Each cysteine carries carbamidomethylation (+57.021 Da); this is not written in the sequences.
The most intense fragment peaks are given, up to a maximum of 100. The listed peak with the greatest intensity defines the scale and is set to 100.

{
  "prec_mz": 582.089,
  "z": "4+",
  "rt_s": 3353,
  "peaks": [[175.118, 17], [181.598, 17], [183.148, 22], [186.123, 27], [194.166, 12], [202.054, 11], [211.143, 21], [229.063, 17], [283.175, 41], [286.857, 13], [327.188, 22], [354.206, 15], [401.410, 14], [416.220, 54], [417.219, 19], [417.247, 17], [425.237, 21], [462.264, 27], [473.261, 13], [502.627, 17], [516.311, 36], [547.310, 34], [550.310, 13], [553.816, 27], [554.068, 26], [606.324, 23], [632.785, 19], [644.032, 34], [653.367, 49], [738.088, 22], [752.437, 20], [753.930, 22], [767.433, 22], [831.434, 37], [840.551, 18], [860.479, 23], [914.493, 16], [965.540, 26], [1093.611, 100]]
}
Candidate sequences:
1. LPGKPLVDINGKPMIVHVLER	confident
Modified residues: none; Calculated monoisotopic mass: 2324.3402 Da; Explained intensity: 61%
Explained peaks:
175.12 → y1
183.15 → a2
186.12 → internal GK
211.14 → b2
283.18 → internal PGK
327.19 → y5++
417.25 → y3
425.24 → internal PLVD
502.63 → y13+++
516.31 → y4
547.31 → y9++
553.82 → y20++++
554.07 → y20++++ M+1
644.03 → y17+++
653.37 → y5
738.09 → y20+++
752.44 → y6
860.48 → y15++
965.54 → y17++
1093.61 → y9

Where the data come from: The peptides come from proteins digested with trypsin. Spectra were acquired by HCD fragmentation; the instrument was Orbitrap Fusion Lumos.